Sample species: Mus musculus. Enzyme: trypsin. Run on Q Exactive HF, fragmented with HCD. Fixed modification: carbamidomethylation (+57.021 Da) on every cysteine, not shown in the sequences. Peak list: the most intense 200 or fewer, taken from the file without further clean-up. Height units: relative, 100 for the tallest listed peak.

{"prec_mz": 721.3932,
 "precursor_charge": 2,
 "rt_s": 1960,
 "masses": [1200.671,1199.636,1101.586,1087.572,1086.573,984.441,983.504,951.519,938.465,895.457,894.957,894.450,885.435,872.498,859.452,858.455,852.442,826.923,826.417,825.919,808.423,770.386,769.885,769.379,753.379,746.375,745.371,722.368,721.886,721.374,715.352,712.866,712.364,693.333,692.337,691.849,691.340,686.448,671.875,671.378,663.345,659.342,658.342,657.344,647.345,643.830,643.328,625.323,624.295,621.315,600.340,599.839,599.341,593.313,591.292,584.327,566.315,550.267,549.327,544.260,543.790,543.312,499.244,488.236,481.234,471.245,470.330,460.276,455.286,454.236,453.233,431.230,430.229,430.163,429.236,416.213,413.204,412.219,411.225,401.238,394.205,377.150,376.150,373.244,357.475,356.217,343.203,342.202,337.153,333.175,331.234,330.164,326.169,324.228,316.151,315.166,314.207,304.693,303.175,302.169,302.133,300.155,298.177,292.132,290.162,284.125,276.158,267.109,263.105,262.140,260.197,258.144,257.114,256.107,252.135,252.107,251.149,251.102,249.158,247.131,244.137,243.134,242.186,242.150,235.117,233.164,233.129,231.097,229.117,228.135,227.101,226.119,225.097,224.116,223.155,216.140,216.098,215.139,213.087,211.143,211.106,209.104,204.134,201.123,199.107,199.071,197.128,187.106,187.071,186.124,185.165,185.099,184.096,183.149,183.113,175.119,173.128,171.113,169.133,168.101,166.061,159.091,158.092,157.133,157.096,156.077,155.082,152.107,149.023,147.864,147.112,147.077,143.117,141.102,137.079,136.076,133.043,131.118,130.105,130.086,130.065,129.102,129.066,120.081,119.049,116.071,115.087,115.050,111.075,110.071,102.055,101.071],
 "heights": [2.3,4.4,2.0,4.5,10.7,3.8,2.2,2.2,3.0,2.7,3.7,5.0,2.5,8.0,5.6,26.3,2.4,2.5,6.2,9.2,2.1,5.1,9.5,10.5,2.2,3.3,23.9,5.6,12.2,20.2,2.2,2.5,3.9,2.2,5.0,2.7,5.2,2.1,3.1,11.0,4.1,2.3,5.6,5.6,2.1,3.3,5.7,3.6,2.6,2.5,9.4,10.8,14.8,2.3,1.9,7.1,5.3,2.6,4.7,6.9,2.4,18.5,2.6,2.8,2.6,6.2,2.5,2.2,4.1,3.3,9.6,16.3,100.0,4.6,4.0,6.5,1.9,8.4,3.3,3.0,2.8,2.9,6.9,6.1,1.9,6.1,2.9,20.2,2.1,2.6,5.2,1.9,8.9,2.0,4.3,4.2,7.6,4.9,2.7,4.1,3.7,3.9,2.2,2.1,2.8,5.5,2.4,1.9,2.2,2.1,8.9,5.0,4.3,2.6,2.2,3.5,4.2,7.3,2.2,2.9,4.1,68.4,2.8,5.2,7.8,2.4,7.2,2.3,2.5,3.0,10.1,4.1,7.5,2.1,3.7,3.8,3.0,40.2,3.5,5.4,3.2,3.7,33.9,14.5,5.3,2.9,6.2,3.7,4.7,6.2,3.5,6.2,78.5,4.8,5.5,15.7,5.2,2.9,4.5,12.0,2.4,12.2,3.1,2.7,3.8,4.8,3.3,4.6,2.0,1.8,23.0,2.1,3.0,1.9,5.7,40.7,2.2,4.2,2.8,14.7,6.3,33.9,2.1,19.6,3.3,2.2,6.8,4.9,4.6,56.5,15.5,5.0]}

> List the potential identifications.
#1 IEIK[+100.0160]LSDIPEGK (0.99)

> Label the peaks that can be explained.
147.112 (y1), 204.134 (y2), 333.175 (y3), 430.229 (y4), 543.312 (y5), 658.342 (y6), 745.371 (y7), 858.455 (y8), 1086.573 (y9), 543.790 (y9^2), 243.134 (b2), 356.217 (b3), 584.327 (b4), 129.102 (y1-H2O), 130.086 (y1-NH3), 186.124 (y2-H2O), 187.106 (y2-NH3), 315.166 (y3-H2O), 316.151 (y3-NH3), 412.219 (y4-H2O), 413.204 (y4-NH3), 566.315 (b4-H2O), 215.139 (a2), 284.125 (int. PEG), 326.169 (int. DIP), 411.225 (int. K[+100.0160]LS-H2O), 429.236 (int. K[+100.0160]LS), 453.233 (int. EIK[+100.0160]-H2O), 455.286 (int. IK[+100.0160]L), 471.245 (int. EIK[+100.0160]), 544.260 (int. K[+100.0160]LSD), 102.055 (imm E), 130.105 (y1-H2O isotope), 216.140 (a2 isotope), 244.137 (b2 isotope), 431.230 (y4 isotope), 454.236 (int. EIK[+100.0160]-H2O isotope), 659.342 (y6 isotope), 746.375 (y7 isotope), 859.452 (y8 isotope), 1087.572 (y9 isotope)

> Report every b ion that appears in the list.
b2, b3 and b4.

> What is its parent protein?
Cytochrome b-c1 complex subunit Rieske, mitochondrial (Uqcrfs1, Q9CR68), residues 152 to 163.

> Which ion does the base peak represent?
m/z 430.229: y4, the last 4 residues (PEGK), charge 1+.